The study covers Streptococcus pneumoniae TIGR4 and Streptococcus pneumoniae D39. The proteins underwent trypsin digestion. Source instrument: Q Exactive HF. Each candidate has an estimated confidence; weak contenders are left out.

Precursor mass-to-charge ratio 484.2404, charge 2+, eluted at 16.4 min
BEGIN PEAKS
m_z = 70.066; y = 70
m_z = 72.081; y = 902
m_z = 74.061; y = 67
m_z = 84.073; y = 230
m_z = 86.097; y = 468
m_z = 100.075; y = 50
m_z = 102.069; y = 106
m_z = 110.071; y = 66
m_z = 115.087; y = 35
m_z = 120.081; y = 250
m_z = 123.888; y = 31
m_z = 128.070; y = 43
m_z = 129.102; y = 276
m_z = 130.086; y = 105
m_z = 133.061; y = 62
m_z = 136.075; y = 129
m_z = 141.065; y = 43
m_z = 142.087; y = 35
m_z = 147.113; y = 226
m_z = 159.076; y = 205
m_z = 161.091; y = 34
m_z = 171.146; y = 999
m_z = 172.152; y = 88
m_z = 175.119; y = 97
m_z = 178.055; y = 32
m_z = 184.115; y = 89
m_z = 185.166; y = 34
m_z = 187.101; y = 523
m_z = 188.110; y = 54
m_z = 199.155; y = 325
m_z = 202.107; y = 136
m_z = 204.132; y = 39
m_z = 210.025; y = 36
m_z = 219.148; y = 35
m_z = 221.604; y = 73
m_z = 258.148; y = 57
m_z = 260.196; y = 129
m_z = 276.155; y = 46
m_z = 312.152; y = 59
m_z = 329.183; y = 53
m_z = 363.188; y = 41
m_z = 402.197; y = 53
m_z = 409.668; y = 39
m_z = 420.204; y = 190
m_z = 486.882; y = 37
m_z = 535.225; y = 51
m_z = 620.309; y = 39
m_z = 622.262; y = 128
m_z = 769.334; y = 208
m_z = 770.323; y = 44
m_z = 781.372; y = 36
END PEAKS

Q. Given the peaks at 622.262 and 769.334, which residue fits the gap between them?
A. Peak-to-peak difference 147.072; matches phenylalanine (F), residue mass 147.068.

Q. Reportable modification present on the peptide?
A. None.

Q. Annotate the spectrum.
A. imm(V) at 72.08, imm(F) at 120.08, y1-H2O+ at 129.10, y1-NH3+ at 130.09, y1+ at 147.11, a2+ at 171.15, a2+ iso1 at 172.15, y2-H2O+ at 258.15, y2+ at 276.16, y3+ at 363.19, y4-H2O+ at 402.20, y4+ at 420.20, y5+ at 535.23, y6+ at 622.26, y7+ at 769.33

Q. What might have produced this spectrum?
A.
* VVFSDGSEK (confidence 99%)

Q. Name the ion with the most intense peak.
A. Identity of m/z 171.146: a2+ - the first 2 residues (VV), charge 1+, minus CO.

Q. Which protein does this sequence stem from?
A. Penicillin-binding protein 1A (ponA, Q04707, Streptococcus pneumoniae), residues 505 to 513.

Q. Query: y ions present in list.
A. y1, y2, y3, y4, y5, y6 and y7.

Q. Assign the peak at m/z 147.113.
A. The peak at m/z 147.113 is assigned to y1+, which represents the last residue (K), charge 1+.